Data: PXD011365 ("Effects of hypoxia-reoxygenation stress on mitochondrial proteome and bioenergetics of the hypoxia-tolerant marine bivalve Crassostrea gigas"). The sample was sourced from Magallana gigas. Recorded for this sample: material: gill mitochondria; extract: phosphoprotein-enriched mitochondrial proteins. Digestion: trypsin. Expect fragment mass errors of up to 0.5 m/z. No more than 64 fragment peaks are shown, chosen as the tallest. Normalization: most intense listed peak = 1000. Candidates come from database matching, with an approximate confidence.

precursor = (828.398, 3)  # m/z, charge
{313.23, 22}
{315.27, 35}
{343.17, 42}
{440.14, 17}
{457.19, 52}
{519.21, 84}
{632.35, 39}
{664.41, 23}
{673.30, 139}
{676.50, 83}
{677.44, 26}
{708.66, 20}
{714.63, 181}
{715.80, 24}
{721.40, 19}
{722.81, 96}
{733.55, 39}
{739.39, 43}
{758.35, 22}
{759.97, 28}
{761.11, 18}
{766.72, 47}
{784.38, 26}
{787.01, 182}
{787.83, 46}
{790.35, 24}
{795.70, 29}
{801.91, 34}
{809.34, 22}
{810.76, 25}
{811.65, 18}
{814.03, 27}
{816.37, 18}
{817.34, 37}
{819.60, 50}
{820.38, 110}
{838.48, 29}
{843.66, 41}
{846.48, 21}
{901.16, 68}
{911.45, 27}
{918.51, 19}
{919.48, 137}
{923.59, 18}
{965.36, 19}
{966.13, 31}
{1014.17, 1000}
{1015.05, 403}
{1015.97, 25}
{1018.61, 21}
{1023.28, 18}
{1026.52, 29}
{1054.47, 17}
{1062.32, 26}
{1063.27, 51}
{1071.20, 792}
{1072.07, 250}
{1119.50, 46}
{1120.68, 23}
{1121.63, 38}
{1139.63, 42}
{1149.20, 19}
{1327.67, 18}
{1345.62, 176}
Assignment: DAGVNPEDIGYINAHATSTPLGDR
Confidence in the match: 0.99
Modifications: none
Backbone bonds with an ion: 7 of 23
Precursor neutral mass: 2482.172 Da
Residues whose order the peaks leave open: D1-V4, P6-E7, Y11-A16, T17-R24
Assigned peaks: 343.17 (b_4), 457.19 (b_5), 676.50 (y_19^3), 714.63 (y_20^3), 758.35 (y_14^2), 787.01 (y_15^2), 819.60 (b_16^2), 843.66 (y_16^2), 846.48 (y_8), 901.16 (y_17^2), 911.45 (b_9), 1014.17 (y_19^2), 1071.20 (y_20^2)